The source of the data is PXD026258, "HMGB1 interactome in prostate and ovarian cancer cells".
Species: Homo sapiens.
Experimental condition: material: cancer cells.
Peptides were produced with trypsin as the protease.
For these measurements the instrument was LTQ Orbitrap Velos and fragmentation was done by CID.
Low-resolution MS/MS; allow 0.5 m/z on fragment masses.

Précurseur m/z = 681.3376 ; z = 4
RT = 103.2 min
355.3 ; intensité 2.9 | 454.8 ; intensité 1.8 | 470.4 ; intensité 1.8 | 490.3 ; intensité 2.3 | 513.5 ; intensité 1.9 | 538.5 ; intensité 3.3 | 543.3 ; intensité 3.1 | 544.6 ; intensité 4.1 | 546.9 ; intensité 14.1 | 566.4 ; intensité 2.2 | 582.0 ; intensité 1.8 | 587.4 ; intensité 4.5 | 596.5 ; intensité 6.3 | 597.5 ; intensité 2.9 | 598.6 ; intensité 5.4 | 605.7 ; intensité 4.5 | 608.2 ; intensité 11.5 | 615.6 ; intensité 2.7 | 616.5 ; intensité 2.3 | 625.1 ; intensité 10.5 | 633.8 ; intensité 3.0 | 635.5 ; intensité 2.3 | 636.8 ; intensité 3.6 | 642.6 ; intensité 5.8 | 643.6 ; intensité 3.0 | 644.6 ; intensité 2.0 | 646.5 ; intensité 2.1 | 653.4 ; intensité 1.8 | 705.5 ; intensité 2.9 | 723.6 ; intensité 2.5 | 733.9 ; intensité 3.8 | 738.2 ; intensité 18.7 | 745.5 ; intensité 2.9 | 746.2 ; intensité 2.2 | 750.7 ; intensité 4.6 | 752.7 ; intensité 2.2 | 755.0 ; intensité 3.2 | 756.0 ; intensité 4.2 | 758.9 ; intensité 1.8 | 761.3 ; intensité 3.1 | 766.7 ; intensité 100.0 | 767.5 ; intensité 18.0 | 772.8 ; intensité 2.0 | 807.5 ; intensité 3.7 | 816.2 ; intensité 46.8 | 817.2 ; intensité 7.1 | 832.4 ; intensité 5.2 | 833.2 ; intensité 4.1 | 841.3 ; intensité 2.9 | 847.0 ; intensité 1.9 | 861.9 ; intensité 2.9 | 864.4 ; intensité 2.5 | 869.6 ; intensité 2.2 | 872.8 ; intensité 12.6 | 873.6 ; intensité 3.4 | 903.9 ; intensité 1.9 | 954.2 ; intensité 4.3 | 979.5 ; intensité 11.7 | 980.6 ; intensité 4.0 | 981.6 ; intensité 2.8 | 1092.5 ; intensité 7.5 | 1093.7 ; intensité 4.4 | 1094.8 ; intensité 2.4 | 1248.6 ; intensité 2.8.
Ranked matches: {"ALQEACEAYLVGLFEDTNLCAIHAK": "90%"}
From protein: Histone H3.1 (H3C1, P68431); Position in protein: 92-116; Species: Homo sapiens
Peak identities: 355.3: y(3), 546.9: b(10)++, 608.2: y(11)++, 625.1: b(12)++, 642.6: y(6), 643.6: y(6) 13C, 738.2: y(13)++, 745.5: b(7), 766.7: y(14)++, 816.2: y(15)++ or b(8), 869.6: y(8), 872.8: y(16)++, 954.2: y(17)++, 979.5: b(9), 980.6: b(9) 13C, 1248.6: b(12)